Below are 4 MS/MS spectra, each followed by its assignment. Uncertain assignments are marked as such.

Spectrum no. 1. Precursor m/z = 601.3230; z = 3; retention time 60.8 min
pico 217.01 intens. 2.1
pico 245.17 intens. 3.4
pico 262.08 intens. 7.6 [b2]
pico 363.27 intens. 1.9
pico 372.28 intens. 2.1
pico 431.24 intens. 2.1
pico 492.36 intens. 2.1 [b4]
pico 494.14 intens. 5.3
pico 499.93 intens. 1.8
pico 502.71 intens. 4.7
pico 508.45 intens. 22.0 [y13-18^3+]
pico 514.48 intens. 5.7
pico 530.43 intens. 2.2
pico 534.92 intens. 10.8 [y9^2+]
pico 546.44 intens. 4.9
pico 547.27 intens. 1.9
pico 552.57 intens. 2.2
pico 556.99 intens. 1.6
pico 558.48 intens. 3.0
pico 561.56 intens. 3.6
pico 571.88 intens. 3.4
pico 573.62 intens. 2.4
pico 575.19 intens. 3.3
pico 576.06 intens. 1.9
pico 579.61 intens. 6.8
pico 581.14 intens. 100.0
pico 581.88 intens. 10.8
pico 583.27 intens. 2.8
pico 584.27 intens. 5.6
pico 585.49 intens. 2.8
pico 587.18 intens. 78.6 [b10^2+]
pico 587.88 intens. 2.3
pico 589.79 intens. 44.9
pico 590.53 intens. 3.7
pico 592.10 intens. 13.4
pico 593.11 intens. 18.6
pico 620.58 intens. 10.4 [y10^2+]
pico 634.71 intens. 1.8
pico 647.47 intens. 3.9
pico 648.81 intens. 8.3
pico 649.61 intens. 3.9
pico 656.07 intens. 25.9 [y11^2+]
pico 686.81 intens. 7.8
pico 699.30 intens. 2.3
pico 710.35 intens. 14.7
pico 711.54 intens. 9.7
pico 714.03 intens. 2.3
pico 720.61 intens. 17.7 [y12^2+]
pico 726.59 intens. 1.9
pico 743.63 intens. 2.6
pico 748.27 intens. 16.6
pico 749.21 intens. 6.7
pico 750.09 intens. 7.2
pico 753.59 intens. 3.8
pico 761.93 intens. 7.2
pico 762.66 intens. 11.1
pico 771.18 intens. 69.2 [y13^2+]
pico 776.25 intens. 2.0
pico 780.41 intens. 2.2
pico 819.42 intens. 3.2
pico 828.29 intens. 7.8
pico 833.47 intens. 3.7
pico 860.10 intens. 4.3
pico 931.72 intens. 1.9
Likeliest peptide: FNTEAK(carb)PLDNVNIRK
How sure: 0.85
Runners-up: something else - 0.15
Formula: C78H128N24O25
Share of listed intensity explained: 37%
Protein match: Oligopeptide-binding protein OppA (oppA, P24141)
Measured neutral mass: 1800.947 Da
Stretches of unproven order: F1-N2, P7-N10, V11-K15

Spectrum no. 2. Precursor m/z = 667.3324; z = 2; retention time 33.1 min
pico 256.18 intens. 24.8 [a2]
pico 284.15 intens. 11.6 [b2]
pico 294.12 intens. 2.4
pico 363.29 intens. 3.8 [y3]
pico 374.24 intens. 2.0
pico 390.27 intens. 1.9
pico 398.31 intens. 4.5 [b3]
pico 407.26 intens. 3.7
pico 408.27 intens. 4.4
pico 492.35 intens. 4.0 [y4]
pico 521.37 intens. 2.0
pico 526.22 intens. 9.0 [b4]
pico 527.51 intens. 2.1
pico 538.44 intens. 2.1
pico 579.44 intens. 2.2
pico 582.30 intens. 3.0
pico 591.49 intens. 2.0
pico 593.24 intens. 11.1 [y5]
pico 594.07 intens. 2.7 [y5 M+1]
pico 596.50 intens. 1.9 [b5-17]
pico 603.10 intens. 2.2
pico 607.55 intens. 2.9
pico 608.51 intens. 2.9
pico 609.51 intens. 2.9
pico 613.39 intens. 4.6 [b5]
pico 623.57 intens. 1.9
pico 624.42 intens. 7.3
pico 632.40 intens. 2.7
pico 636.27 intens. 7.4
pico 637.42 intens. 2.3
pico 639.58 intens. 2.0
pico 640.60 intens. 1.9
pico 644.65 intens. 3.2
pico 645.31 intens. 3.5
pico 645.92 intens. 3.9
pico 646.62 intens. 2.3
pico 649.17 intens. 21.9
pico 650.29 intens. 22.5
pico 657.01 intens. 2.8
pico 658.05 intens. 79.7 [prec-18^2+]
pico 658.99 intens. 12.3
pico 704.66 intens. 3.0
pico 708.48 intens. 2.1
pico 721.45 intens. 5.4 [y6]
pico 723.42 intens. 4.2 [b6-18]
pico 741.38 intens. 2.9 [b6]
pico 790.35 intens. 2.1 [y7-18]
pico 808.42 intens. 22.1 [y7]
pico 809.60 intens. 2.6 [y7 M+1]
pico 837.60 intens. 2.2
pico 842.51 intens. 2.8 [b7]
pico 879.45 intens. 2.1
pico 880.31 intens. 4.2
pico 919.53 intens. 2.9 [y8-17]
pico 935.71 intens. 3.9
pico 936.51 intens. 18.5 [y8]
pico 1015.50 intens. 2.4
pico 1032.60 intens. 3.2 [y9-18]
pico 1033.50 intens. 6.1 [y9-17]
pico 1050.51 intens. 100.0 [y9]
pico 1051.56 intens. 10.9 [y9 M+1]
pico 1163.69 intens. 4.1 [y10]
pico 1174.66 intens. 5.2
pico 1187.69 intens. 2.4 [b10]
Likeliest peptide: (cam)-LLNQSQTETDK
How sure: 0.85
Runners-up: something else - 0.15
Formula: C54H92N16O23
Share of listed intensity explained: 68%
Protein match: Oligopeptide-binding protein OppA (oppA, P24141)
Measured neutral mass: 1332.650 Da
Stretches of unproven order: T9-D10

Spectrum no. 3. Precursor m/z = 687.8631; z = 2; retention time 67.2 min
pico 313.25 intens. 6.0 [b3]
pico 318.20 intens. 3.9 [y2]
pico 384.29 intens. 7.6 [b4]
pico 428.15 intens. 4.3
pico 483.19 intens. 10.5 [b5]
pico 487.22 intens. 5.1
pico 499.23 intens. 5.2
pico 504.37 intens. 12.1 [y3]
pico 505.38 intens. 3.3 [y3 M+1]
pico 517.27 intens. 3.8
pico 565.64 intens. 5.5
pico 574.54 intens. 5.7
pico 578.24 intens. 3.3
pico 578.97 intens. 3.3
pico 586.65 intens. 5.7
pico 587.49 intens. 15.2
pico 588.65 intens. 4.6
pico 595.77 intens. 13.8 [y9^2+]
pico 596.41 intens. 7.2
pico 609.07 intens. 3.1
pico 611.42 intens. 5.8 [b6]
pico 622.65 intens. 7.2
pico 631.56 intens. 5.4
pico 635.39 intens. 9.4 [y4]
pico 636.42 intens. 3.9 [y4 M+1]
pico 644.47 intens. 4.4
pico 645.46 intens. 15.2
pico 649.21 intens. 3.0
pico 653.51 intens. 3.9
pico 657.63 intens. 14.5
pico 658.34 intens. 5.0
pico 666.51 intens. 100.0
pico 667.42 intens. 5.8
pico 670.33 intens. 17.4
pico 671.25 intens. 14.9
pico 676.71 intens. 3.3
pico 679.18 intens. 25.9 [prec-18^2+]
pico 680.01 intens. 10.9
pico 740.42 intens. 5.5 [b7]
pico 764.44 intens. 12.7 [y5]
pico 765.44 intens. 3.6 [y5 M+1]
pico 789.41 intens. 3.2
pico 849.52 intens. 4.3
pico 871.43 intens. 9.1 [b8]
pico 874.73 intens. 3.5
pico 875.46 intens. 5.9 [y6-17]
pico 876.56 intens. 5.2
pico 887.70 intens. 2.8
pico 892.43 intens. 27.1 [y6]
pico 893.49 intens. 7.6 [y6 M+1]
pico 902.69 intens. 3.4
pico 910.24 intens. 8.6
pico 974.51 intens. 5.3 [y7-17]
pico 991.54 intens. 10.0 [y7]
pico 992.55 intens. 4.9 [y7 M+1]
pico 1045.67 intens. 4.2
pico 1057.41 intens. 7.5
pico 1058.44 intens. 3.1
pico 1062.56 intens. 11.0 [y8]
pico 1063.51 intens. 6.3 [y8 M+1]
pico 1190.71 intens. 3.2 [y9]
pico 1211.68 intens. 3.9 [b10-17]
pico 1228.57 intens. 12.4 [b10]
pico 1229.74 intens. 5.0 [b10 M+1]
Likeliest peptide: IAQAVQEMWK(carb)K
How sure: 0.45
Runners-up: LAQAVQEMWK(carb)K - 0.45
Measured neutral mass: 1373.712 Da

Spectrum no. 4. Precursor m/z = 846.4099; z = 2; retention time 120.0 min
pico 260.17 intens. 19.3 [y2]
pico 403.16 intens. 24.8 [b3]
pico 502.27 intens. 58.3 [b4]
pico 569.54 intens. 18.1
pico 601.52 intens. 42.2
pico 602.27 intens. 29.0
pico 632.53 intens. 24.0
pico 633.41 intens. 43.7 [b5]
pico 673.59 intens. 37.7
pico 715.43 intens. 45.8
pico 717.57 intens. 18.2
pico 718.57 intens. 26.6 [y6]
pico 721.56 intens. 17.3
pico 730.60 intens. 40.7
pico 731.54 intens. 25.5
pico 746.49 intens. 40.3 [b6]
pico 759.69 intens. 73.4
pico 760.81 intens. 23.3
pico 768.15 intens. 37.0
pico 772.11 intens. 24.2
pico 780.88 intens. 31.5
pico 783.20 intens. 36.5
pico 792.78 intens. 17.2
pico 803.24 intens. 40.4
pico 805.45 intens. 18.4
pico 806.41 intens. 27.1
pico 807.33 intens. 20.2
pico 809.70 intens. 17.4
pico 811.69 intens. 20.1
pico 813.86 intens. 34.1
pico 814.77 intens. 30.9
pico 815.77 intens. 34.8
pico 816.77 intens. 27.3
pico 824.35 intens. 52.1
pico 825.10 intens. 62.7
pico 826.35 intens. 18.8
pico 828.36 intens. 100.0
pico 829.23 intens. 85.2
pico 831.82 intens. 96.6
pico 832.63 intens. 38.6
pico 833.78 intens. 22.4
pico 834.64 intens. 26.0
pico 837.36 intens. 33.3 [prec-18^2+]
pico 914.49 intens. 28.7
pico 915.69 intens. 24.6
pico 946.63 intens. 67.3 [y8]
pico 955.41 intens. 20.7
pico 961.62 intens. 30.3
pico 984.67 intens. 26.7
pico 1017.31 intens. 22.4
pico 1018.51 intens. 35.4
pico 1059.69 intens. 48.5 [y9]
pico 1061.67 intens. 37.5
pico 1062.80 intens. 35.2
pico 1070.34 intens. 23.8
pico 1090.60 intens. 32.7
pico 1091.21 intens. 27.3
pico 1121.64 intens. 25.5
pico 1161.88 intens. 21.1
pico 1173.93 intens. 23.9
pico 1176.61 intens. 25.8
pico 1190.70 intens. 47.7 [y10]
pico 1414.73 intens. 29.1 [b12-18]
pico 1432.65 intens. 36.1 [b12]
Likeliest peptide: (carb)-IDMVMINNNNTELK
How sure: 0.90
Runners-up: none
Formula: C69H118N20O25S2
Share of listed intensity explained: 21%
Protein match: Oligopeptide-binding protein OppA (oppA, P24141)
Measured neutral mass: 1690.805 Da
Stretches of unproven order: I1-M3, N9-E12, L13-K14

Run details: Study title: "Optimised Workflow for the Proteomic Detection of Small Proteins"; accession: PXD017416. The biological material was derived from Bacillus subtilis subsp. subtilis str. 168. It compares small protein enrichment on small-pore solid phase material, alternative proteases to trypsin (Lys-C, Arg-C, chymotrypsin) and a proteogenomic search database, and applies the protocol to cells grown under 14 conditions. The sample: strain: 168 trp+; material: cells; extract: Lys-C digest; method: LTQ Orbitrap Elite, CID. Protease used: trypsin. Ion dissociation was performed by CID. Expect fragment mass errors of up to 0.5 m/z.